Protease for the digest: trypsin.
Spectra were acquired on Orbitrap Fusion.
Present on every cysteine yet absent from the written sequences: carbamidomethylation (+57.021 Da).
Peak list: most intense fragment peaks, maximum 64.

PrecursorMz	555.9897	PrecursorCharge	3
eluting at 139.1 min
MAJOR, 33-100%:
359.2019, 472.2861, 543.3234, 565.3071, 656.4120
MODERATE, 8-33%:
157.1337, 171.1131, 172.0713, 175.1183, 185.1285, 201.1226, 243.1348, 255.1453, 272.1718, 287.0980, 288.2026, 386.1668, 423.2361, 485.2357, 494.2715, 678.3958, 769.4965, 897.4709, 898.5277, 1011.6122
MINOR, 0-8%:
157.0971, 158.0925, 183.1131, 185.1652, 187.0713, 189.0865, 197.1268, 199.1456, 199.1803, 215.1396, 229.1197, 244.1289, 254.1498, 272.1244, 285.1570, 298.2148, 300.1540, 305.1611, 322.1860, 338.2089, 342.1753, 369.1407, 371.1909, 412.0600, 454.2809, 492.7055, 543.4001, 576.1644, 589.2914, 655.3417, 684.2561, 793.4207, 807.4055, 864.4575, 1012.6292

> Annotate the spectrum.
y1 +R (175.1183); y2 +P (272.1718); y3 +S (359.2019); y4 +L (472.2861); y5 +A (543.3234); y6 +L (656.4120); y7 +L (769.4965); y8 +E (898.5277); y9 +I (1011.6122); b2 +GI (171.1131); b3 +N (285.1570); b4 +G (342.1753); b7 +DVV (655.3417); b9 +IE (897.4709); y1-NH3 (158.0925); y2-NH3 (255.1453); y4-H2O (454.2809); int LA-CO (157.1337); int NG (172.0713); int LS-H2O (183.1131); int LA (185.1285); int VV (199.1456); int LS (201.1226); int IE-CO (215.1396); int IE (243.1348); int GDV (272.1244); int NGD (287.0980); int LLA (298.2148); int GDVV (371.1909); int NGDV (386.1668)

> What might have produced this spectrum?
GINGDVVIELLALSPR (confidence 98%)

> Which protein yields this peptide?
DNA polymerase III subunits gamma and tau (SPO3540, Q5LMM3, Ruegeria pomeroyi), residues 86 to 101.

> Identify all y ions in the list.
y1, y2, y3, y4, y5, y6, y7, y8 and y9.

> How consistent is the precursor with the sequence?
The expected m/z is 555.9893, making the error +0.7 ppm.